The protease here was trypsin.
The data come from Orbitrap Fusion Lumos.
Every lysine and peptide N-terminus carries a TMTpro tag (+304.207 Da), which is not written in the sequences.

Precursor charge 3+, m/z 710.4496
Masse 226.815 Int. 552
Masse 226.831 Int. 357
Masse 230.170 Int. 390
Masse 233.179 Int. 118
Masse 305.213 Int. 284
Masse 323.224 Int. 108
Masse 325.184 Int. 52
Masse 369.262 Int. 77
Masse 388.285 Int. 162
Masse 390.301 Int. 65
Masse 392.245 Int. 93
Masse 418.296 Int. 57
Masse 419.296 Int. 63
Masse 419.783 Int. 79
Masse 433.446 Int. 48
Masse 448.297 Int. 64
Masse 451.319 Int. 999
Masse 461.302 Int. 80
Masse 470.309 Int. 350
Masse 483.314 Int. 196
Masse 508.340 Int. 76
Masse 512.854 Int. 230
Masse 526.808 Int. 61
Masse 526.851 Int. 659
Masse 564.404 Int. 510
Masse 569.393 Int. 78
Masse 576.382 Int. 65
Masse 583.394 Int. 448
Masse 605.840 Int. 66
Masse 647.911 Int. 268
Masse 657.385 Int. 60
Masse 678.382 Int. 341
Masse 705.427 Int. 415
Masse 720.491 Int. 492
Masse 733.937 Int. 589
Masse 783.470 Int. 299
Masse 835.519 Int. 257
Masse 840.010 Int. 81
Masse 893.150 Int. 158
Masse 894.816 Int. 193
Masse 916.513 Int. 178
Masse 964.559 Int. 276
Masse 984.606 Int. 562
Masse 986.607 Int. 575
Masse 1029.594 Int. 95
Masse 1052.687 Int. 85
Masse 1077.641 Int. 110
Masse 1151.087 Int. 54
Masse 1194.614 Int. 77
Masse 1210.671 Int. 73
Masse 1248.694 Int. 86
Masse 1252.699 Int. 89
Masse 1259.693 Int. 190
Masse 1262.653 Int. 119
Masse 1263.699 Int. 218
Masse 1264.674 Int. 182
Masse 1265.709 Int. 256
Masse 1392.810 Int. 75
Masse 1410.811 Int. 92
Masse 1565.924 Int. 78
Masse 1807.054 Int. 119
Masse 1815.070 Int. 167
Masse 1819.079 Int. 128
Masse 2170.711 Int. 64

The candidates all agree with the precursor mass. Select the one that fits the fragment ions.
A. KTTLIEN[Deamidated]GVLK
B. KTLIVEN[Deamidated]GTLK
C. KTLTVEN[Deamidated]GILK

Best fit: A
Matched b and y ions: 19 for A, 8 for B and 12 for C.

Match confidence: 0.99
Peak annotations: {"y1": 451.319, "y2": 564.404, "y4": 720.491, "y5": 835.519, "y6": 964.559, "y7": 1077.641, "y10": 1392.810, "b1 2+": 369.262, "b2 2+": 419.783, "b3 2+": 470.309, "b4": 1052.687, "b4 2+": 526.851, "b5 2+": 583.394, "b6 2+": 647.911, "b7 2+": 705.427, "b8 2+": 733.937, "b9": 1565.924, "b9 2+": 783.470, "b10 2+": 840.010, "b3-H2O 2+": 461.302, "cleaved tag": 305.213}